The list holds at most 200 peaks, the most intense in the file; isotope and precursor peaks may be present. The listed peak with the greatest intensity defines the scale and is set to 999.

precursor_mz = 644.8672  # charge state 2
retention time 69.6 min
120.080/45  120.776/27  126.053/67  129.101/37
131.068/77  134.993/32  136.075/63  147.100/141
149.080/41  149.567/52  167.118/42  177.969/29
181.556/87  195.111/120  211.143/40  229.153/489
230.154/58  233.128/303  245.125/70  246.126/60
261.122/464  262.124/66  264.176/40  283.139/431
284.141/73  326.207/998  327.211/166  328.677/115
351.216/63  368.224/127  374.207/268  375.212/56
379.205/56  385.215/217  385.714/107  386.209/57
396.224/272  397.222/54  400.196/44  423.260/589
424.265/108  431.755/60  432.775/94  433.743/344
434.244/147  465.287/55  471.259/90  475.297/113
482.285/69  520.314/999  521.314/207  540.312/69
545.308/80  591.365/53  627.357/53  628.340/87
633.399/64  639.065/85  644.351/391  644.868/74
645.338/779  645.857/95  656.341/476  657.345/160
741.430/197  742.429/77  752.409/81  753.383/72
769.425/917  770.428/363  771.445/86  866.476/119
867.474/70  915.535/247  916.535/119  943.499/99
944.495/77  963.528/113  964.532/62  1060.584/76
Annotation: y2 229.153; y3 326.207; y4 423.260; y5 520.314; y6 633.399; y9 915.535; b2 261.122; b3 374.207; b4 471.259; b6 656.341; b7 769.425; b8 866.476; b9 963.528; b10 1060.584; y2-H2O 211.143; a2 233.128; a7 741.430; parent++ 644.868; int(PP-CO) 167.118; int(PP) 195.111; int(PGQ) 283.139; int(LPGQ) 396.224; imm(Y) 136.075; b2 13C 262.124; int(PGQ) 13C 284.141; y3 13C 327.211; b3 13C 375.212; y4 13C 424.265; y5 13C 521.314; b6 13C 657.345; a7 13C 742.429; b7 13C 770.428; b8 13C 867.474; y9 13C 916.535; b9 13C 964.532
Match: PYLPGQLPPPPL (prob. 99%)
PTMs: none; Error: -2.2 ppm; Share of listed intensity explained: 66%; Bonds covered: 8 of 11; Organism: Homo sapiens; Measured neutral mass: 1287.720 Da; Residues the ladder does not order: P1-Y2, G5-Q6, P11-L12

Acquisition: The sample analysed here came from Homo sapiens. Sample details: material: tear fluid; extract: endogenous peptides (10 kDa filtrate). Keep in mind that nobody digested this sample with a protease before measuring it. For these measurements the instrument was Orbitrap Eclipse and fragmentation was done by HCD.